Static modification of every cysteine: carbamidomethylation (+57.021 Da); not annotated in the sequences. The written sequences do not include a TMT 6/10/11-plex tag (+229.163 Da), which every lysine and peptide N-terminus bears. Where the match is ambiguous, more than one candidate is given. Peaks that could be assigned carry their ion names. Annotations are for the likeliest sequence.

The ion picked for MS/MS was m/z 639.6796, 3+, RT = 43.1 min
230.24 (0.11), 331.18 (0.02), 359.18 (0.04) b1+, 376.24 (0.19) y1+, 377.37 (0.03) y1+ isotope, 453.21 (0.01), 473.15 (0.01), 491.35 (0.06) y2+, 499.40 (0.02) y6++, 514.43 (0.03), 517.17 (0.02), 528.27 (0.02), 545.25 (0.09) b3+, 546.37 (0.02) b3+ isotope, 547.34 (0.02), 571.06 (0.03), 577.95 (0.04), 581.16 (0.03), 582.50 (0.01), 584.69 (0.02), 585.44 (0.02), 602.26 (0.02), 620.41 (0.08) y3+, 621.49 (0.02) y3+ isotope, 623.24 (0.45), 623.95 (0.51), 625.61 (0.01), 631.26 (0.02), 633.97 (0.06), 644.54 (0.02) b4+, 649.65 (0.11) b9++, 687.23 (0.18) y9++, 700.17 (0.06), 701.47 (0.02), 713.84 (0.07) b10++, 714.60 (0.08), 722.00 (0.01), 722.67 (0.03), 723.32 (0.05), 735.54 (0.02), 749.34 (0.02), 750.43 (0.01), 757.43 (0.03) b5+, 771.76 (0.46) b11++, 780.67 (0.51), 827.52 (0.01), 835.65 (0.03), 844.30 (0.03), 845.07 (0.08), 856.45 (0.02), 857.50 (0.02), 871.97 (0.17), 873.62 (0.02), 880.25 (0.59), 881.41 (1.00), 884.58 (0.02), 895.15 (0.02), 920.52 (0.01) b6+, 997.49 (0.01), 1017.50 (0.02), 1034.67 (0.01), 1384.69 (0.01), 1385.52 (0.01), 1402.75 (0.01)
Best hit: EGEVLYIIEEDK and a sodium ion in place of a proton (+21.982 Da), position not fixed by the fragments (confidence 90%)
Organism: Homo sapiens | Precursor neutral mass: 1916.017 Da

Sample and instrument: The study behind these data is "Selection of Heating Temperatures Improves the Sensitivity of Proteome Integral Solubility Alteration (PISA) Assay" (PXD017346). organism=Homo sapiens. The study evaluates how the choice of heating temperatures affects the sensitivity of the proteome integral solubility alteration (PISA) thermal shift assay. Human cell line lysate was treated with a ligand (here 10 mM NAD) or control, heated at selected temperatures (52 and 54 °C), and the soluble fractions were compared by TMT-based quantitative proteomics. Sample details: material: cell line lysate. The digest was prepared with trypsin. Data were collected with CID fragmentation on Orbitrap Fusion. Fragment m/z values are accurate only to about 0.5.